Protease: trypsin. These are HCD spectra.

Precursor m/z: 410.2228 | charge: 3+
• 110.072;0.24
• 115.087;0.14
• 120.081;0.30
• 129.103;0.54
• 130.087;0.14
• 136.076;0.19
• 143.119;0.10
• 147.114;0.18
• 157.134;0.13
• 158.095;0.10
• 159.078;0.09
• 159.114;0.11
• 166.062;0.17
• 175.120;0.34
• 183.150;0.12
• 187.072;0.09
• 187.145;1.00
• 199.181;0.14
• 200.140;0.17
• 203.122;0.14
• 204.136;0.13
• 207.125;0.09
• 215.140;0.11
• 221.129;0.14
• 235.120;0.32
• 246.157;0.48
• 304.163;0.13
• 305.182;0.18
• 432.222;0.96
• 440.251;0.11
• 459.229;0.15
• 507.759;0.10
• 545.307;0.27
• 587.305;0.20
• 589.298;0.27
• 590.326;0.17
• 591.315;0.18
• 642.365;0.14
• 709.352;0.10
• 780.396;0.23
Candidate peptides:
  TDKIEPLGEAR 85%
  TDKLEPLGEAR 15%
The sequence fits with Ile and with Leu.
Mods: none
Formula: C52H89N15O19
Share of listed intensity explained: 29%
Bonds covered: 5 of 10
Neutral mass: 1227.647 Da
Order taken from the database: T1-E5, G8-E9
Peak labels (best match):
• 110.072;0.24 "unassigned"
• 115.087;0.14 "unassigned"
• 120.081;0.30 "unassigned"
• 129.103;0.54 "unassigned"
• 130.087;0.14 "unassigned"
• 136.076;0.19 "unassigned"
• 143.119;0.10 "unassigned"
• 147.114;0.18 "unassigned"
• 157.134;0.13 "unassigned"
• 158.095;0.10 "y1-NH3"
• 159.078;0.09 "unassigned"
• 159.114;0.11 "unassigned"
• 166.062;0.17 "unassigned"
• 175.120;0.34 "y1"
• 183.150;0.12 "unassigned"
• 187.072;0.09 "unassigned"
• 187.145;1.00 "unassigned"
• 199.181;0.14 "unassigned"
• 200.140;0.17 "unassigned"
• 203.122;0.14 "unassigned"
• 204.136;0.13 "unassigned"
• 207.125;0.09 "unassigned"
• 215.140;0.11 "unassigned"
• 221.129;0.14 "unassigned"
• 235.120;0.32 "unassigned"
• 246.157;0.48 "y2"
• 304.163;0.13 "unassigned"
• 305.182;0.18 "unassigned"
• 432.222;0.96 "y4"
• 440.251;0.11 "b4-H2O"
• 459.229;0.15 "unassigned"
• 507.759;0.10 "unassigned"
• 545.307;0.27 "y5"
• 587.305;0.20 "b5"
• 589.298;0.27 "unassigned"
• 590.326;0.17 "unassigned"
• 591.315;0.18 "unassigned"
• 642.365;0.14 "y6"
• 709.352;0.10 "unassigned"
• 780.396;0.23 "unassigned"